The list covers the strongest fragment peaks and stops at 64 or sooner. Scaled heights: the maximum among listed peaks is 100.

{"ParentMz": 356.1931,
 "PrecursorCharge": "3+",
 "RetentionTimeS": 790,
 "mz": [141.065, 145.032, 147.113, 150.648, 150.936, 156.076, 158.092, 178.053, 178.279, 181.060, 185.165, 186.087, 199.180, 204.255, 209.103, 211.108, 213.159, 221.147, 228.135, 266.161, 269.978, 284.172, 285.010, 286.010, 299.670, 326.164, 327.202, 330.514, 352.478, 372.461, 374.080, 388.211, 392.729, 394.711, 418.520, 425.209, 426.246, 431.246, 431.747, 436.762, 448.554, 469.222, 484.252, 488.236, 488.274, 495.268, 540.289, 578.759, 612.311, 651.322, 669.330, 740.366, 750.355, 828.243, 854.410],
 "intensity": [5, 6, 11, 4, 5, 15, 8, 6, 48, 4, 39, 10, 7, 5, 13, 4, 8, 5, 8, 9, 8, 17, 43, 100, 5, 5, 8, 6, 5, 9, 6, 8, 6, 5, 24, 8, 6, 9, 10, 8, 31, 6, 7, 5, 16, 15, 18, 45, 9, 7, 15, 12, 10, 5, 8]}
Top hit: VINAENAAHK
Chance of being right: 0.99
Chemical formula: C45H75N15O15
Theoretical neutral mass: 1065.5567 Da
Precursor mass error: +0.7 ppm
Share of listed intensity explained: 24%
Backbone bonds with an ion: 8 of 9
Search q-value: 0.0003
Peak annotations: 147.113 = y1 +K, 284.172 = y2 +H, 426.246 = y4 +AA, 540.289 = y5 +N, 669.330 = y6 +E, 740.366 = y7 +A, 854.410 = y8 +N, 484.252 = y9++ +I, 213.159 = b2 +VI, 327.202 = b3 +N, 266.161 = y2-H2O, 651.322 = y6-H2O, 326.164 = y6-H2O++, 185.165 = a2

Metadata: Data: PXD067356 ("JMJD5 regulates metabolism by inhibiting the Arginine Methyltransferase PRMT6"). Species in the dataset: Homo sapiens and Mus musculus. Conditions of this sample: genotype: JMJD5 wild type. Proteins were digested with trypsin. MS instrument: Orbitrap Fusion Lumos | fragmentation: HCD.